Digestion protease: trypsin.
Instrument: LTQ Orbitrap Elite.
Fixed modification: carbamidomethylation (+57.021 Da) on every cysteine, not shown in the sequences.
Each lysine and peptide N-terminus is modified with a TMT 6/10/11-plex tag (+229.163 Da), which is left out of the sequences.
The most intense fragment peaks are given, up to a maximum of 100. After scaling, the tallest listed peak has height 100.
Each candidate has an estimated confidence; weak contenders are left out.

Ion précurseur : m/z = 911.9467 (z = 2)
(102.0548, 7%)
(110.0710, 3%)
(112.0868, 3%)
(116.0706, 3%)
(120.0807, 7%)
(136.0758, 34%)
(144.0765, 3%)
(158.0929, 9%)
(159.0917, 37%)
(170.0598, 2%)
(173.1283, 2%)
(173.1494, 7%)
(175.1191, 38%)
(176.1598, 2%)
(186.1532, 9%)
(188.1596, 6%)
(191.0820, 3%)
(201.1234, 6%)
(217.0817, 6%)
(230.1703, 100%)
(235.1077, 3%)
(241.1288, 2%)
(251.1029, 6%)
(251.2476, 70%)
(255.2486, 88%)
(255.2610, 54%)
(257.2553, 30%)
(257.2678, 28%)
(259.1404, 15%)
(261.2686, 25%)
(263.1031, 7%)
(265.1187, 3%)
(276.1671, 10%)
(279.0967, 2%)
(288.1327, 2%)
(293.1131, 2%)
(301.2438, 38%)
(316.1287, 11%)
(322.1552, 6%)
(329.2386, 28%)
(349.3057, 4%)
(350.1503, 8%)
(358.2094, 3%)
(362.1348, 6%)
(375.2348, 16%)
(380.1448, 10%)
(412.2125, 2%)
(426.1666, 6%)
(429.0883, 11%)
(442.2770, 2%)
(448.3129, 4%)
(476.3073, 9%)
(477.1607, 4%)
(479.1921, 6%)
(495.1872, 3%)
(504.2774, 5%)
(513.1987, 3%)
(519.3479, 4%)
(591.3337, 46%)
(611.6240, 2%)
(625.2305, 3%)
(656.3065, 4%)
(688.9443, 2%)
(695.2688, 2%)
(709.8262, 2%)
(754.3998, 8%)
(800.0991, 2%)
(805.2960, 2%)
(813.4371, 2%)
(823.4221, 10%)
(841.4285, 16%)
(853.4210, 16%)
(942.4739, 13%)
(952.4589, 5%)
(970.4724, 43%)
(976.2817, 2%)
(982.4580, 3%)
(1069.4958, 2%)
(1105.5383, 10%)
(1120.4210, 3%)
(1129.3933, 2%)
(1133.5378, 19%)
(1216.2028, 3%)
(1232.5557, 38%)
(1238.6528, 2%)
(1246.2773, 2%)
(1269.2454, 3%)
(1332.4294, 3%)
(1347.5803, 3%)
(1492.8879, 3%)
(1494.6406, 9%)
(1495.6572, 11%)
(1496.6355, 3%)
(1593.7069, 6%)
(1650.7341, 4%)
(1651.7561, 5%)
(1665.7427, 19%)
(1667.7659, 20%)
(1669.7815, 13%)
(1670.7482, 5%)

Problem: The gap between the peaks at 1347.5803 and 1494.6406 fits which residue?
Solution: For a gap of 147.0603, the match is phenylalanine (F), with residue mass 147.0684.

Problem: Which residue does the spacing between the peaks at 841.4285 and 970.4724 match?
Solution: The interval measures 129.0439 and matches glutamate (E), residue mass 129.0426.

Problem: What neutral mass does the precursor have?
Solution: By the relation M = (m/z − 1.00728) × 2, M is 1821.879 Da.

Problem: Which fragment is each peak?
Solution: y(1) (175.1191), y(2) (276.1671), y(3) (375.2348), y(4) (504.2774), y(6) (853.4210), y(7) (982.4580), y(8) (1069.4958), y(9) (1232.5557), y(10) (1347.5803), y(11) (1494.6406), b(1) (329.2386), b(2) (476.3073), b(3) (591.3337), b(4) (754.3998), b(5) (841.4285), b(6) (970.4724), b(7) (1133.5378), y(1)-17 (158.0929), y(2)-17 (259.1404), y(3)-17 (358.2094), b(5)-18 (823.4221), b(6)-18 (952.4589), a(1) (301.2438), a(2) (448.3129), a(5) (813.4371), a(6) (942.4739), a(7) (1105.5383), internal YSE-18 (362.1348), internal YSE (380.1448), internal FDY (426.1666), internal EYW (479.1921), internal FDYS (513.1987), Imm-E (102.0548), Imm-R-17 (112.0868), Imm-F (120.0807), Imm-Y (136.0758), Imm-W (159.0917), cleaved tag (230.1703)

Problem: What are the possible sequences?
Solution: VFDYSEYWEVTR, probability 0.99

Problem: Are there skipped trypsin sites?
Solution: It has none.

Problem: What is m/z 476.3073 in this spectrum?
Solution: That peak, m/z 476.3073, is b(2): the first 2 residues (VF), charge 1+.

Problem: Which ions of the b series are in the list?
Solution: b1, b2, b3, b4, b5, b6 and b7.

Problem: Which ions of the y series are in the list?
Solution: y1, y2, y3, y4, y6, y7, y8, y9, y10 and y11.